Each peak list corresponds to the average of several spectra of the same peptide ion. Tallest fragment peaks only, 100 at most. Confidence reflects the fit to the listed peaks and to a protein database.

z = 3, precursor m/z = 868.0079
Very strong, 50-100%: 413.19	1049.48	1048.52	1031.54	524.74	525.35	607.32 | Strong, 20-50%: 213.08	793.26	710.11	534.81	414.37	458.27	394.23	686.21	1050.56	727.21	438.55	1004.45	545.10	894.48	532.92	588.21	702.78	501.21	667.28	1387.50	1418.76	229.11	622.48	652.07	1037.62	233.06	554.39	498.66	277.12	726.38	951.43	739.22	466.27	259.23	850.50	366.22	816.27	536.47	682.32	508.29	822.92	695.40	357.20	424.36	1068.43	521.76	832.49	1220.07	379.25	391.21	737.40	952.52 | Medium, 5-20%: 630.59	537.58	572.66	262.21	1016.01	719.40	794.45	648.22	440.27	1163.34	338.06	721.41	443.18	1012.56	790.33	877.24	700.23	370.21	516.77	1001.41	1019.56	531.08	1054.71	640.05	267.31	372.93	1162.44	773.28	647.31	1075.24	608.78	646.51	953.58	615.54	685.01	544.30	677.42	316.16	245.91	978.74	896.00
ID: GGN[Deamidated]M[Oxidation]VDQDWMDSSNPGTWTDESR 50%; alternatively GGN[Deamidated]MVDQDWM[Oxidation]DSSNPGTWTDESR 35%; alternatively GGNMVDQDWM[Oxidation]DSSN[Deamidated]PGTWTDESR 10%
Same sequence; the site is what is uncertain.
Protein: Protease 7 (ompT, P09169)
Position in protein: 98-120
Protein's organism: Escherichia coli
Assignments for the first candidate: 213.08 b3-NH3, 262.21 y2, 391.21 y3, 458.27 b5-H2O, 524.74 y9^2+, 607.32 y5, 677.42 b12^2+, 719.40 b7, 726.38 y13^2+, 793.26 y6, 794.45 y6 M+1, 816.27 b8-H2O, 894.48 y7, 951.43 y8, 1048.52 y9, 1162.44 y10

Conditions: In terms of species, the sample is from Escherichia coli. Fragmentation = HCD. Fragments were measured at unit resolution, so match them within 0.5 m/z.